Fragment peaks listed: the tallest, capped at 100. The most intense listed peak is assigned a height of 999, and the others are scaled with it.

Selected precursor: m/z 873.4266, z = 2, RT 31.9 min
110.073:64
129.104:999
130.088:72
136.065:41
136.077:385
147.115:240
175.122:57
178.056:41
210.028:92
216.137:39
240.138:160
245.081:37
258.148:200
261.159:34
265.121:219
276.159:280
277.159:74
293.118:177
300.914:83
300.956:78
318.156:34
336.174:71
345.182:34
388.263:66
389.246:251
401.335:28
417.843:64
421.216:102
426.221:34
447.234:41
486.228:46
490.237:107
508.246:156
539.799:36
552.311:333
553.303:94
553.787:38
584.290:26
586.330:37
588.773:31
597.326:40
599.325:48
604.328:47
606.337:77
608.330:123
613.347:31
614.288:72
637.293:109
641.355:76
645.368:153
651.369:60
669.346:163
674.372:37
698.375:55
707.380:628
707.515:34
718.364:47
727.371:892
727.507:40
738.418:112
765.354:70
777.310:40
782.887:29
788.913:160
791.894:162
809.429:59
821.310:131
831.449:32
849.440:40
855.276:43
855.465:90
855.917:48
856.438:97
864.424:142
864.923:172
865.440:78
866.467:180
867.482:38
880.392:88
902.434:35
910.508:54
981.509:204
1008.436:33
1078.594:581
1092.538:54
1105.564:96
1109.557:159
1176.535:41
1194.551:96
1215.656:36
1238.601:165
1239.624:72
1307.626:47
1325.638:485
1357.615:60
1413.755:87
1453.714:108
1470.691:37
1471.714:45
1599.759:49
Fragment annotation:
  147.115 y1
  276.159 y2
  389.246 y3
  552.311 y4
  651.369 y5
  738.418 y6
  866.467 y7
  981.509 y8
  1109.557 y9
  1238.601 y10
  1325.638 y11
  1453.714 y12
  727.371 y12(2+)
  791.894 y13(2+)
  293.118 b2
  421.216 b3
  508.246 b4
  637.293 b5
  765.354 b6
  880.392 b7
  1008.436 b8
  1194.551 b10
  1357.615 b11
  1470.691 b12
  1599.759 b13
  129.104 y1-18
  130.088 y1-17
  258.148 y2-18
  849.440 y7-17
  1092.538 y9-17
  1307.626 y11-18
  718.364 y12-18(2+)
  782.887 y13-18(2+)
  490.237 b4-18
  1176.535 b10-18
  588.773 b10-18(2+)
  265.121 a2
  864.424 precursor-18(2+)
  864.923 precursor-17(2+)
  216.137 internal KS
  277.159 internal YL
  345.182 internal EKS
  136.077 immonium Y
Top hit: YEKSEQDQSVYLEK
Chance of being right: 0.99
Formula: C76H116N18O29
Calculated mass: 1744.8156 Da
Mass error: +13.2 ppm
Intensity explained: 61%
Apparently also in the isolation window: GLYPTHPAHVQVSGQR (2+, m/z 873.97): y1 175.122, y4 447.234, b6 669.346, y10 1078.594, y11 1215.656, y13 1413.755

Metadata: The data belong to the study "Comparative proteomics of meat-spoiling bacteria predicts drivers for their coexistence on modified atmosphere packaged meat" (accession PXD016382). Sample conditions: material: bacterial cells; medium: meat simulation medium; time: exponential growth phase. The enzyme used for digestion was trypsin. These are HCD spectra acquired on Q Exactive HF-X.